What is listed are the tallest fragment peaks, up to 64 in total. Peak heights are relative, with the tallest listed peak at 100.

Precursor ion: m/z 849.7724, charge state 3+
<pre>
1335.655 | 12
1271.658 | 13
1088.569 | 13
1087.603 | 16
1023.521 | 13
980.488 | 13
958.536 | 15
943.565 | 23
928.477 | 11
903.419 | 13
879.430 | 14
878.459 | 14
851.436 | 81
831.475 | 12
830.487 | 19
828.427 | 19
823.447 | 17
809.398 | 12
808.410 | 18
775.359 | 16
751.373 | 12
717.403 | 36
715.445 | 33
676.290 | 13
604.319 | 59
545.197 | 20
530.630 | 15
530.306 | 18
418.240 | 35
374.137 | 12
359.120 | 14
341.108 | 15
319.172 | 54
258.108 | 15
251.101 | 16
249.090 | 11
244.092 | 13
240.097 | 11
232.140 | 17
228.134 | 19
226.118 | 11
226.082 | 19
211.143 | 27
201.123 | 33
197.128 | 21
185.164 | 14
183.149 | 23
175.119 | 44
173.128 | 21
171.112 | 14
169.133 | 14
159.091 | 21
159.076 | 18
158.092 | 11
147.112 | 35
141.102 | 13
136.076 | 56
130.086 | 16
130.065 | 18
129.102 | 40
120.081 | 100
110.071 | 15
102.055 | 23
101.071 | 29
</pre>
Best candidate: ENDFGLVQPLVTM[+15.9949]EQLLWVSGR [99%]
Theoretical neutral mass: 2546.2839 Da
Matched intensity: 55%
Source protein: Sialidase-1 (NEU1, Q99519)
Protein's organism: Homo sapiens
Order not shown by the fragments: E1-N2, F4-L6, P9-E14
Ion assignments:
y1: 175.12
y2: 232.14
y3: 319.17
y4: 418.24
y5: 604.32
y6: 717.40
y7: 830.49
y8: 958.54
b2: 244.09
b3: 359.12
b6: 676.29
b7: 775.36
b8: 903.42
y1-17: 158.09
y15-17^2: 878.46
b2-18: 226.08
b3-18: 341.11
b5-18: 545.20
a1: 102.06
internal-GL: 171.11
internal-VT-28: 173.13
internal-PL-28: 183.15
internal-VT: 201.12
internal-PL: 211.14
internal-QP: 226.12
internal-VQ: 228.13
internal-EQ-18: 240.10
internal-TM[+15.9949]: 249.09
internal-EQ: 258.11
Q immonium: 101.07
F immonium: 120.08
W immonium: 159.09

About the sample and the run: Sample organism: Homo sapiens. Fragmentation was done with HCD.